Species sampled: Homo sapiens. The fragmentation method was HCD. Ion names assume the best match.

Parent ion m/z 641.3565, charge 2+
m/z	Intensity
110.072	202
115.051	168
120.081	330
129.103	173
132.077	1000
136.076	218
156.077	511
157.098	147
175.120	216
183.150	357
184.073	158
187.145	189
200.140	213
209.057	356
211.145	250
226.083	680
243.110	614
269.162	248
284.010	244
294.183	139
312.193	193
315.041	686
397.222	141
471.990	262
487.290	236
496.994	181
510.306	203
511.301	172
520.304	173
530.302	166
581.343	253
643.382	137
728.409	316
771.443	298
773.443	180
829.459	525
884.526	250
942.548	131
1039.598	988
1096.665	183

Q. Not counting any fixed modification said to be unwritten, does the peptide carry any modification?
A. No, there is none to report.

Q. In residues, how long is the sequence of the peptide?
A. The peptide is 11 residues long.

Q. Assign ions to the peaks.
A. 156.077 = y1 +H, 269.162 = y2 +L, 397.222 = y3 +Q, 510.306 = y4 +L, 581.343 = y5 +A, 728.409 = y6 +F, 829.459 = y7 +T, 942.548 = y8 +L, 1039.598 = y9 +P, 520.304 = y9(2+), 243.110 = b2 +NQ, 511.301 = y9-H2O(2+), 226.083 = b2-NH3, 183.150 = int(PL-CO), 211.145 = int(PL), 294.183 = int(PLT-H2O), 312.193 = int(PLT), 530.302 = int(PLTFA), 643.382 = int(PLTFAL), 110.072 = H immonium, 120.081 = F immonium

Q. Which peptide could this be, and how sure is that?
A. NQPLTFALQLH [confident, 99%]

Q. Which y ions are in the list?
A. y1, y2, y3, y4, y5, y6, y7, y8 and y9.